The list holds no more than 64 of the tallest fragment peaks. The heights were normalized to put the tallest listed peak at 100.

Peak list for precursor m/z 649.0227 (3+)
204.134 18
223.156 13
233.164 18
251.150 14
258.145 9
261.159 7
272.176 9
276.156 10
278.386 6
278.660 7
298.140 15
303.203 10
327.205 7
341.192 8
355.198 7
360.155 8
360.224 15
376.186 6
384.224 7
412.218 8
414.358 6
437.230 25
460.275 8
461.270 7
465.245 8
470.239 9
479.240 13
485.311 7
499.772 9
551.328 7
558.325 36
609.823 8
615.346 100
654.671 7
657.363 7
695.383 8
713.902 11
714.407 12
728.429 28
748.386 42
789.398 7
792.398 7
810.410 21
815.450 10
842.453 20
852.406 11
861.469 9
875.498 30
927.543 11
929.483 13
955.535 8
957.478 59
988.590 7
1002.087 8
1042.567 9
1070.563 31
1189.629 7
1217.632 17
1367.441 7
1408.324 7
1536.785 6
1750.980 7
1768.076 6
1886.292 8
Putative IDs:
* DPSRPIGSFIFLGPTGVGK (99%)
Molecular formula: C90H141N23O25 | Calculated mass: 1944.0469 Da | Error: -0.3 ppm | Share of listed intensity explained: 57% | Bonds covered: 10 of 18 | Source protein: ATP-dependent Clp protease, ATP-binding subunit ClpC (clpC, Q8KFX9) | Protein positions: 555-573
Annotated peaks: 204.13 [y2]; 303.20 [y3]; 360.22 [y4]; 461.27 [y5]; 558.33 [y6]; 615.35 [y7]; 728.43 [y8]; 875.50 [y9]; 988.59 [y10]; 810.41 [b8]; 957.48 [b9]; 479.24 [b9++]; 1070.56 [b10]; 1217.63 [b11]; 792.40 [b8-H2O]; 470.24 [b9-H2O++]; 929.48 [a9]; 1042.57 [a10]; 1189.63 [a11]; 233.16 [internal FI-CO]; 258.15 [internal IGS]; 261.16 [internal FI]; 341.19 [internal PSR]; 355.20 [internal PIGS]; 412.22 [internal PTGVG]; 551.33 [internal PSRPI]

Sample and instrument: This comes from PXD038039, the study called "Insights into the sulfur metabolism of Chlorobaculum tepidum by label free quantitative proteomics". Organism of origin: Chlorobaculum tepidum TLS. The peptides come from proteins digested with trypsin. Fragmentation = HCD.